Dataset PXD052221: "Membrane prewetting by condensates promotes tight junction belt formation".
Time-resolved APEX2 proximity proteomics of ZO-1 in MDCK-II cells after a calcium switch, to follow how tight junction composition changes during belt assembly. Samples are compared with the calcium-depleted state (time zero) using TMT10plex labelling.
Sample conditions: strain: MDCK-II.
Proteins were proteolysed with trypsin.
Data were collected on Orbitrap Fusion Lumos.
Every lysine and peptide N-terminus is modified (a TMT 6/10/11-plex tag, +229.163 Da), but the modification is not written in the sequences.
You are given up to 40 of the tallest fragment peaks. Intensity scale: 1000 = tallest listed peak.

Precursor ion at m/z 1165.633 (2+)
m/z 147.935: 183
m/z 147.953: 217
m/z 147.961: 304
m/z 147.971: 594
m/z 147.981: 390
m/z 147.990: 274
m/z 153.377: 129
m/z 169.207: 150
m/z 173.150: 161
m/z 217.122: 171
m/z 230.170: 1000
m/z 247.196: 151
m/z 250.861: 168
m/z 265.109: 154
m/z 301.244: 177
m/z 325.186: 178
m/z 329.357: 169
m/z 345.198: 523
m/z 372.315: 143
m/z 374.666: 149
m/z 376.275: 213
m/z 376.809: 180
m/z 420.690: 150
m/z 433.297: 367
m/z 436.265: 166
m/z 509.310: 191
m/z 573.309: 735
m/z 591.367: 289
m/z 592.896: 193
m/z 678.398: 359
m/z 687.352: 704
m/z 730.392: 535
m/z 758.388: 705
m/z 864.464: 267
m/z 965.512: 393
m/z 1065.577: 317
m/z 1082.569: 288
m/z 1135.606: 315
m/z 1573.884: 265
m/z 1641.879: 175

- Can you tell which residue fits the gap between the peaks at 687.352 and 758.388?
  The gap comes to 71.036. The residue that fits is alanine (A), residue mass 71.037.

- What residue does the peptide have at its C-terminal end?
  K (lysine).

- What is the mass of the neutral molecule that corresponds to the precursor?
  The calculation (m/z − 1.00728) × 2 returns 2329.251 Da.

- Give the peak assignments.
  376.275  y1+
433.297  y2+
591.367  y4+
678.398  y5+
864.464  y7+
965.512  y8+
1135.606  y10+
345.198  b1+
573.309  b3+
687.352  b4+
758.388  b5+
1082.569  b8+
730.392  a5+
325.186  internal-PLN
509.310  internal-PLNIA
230.170  intact tag

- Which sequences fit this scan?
  DIDNAPLNIAVTGESGTGK [99%]

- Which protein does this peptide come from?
  Interferon-gamma-inducible GTPase IFGGB2 protein (IFGGB2, J7NP21), residues 65 to 83.

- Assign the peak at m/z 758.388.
  Identity of m/z 758.388: b5+ - the first 5 residues (DIDNA), charge 1+.